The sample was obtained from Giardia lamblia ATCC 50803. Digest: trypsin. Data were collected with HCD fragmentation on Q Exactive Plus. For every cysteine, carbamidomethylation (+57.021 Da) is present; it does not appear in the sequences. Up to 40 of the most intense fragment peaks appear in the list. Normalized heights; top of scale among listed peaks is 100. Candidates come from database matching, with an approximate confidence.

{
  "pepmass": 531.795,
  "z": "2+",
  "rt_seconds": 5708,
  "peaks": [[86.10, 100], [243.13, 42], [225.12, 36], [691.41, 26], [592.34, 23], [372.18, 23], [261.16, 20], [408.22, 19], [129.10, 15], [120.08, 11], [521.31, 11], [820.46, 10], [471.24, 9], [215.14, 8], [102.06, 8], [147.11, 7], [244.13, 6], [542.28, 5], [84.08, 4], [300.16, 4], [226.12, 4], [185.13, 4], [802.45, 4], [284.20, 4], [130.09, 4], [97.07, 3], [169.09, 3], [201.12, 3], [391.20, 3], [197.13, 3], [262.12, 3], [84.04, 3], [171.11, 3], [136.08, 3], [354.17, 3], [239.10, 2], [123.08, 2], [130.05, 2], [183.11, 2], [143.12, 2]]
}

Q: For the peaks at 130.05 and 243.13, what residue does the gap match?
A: The gap is 113.08, which matches leucine or isoleucine (L/I), residue mass 113.08.

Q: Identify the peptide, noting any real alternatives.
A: {"(ac)-SLEVALFNK": "99%"}

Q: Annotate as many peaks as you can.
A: 147.11 [y1+], 261.16 [y2+], 408.22 [y3+], 521.31 [y4+], 592.34 [y5+], 691.41 [y6+], 820.46 [y7+], 130.05 [b1+], 243.13 [b2+], 372.18 [b3+], 471.24 [b4+], 542.28 [b5+], 129.10 [y1-H2O+], 130.09 [y1-NH3+], 244.13 [y2-NH3+], 391.20 [y3-NH3+], 225.12 [b2-H2O+], 354.17 [b3-H2O+], 102.06 [a1+], 215.14 [a2+], 143.12 [int. VA-CO], 171.11 [int. VA], 185.13 [int. AL], 262.12 [int. FN], 284.20 [int. VAL], 300.16 [int. EVA], 84.04 [imm. E-H2O], 84.08 [imm. K-NH3], 86.10 [imm. L/I], 120.08 [imm. F]

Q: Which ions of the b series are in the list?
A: b1, b2, b3, b4 and b5.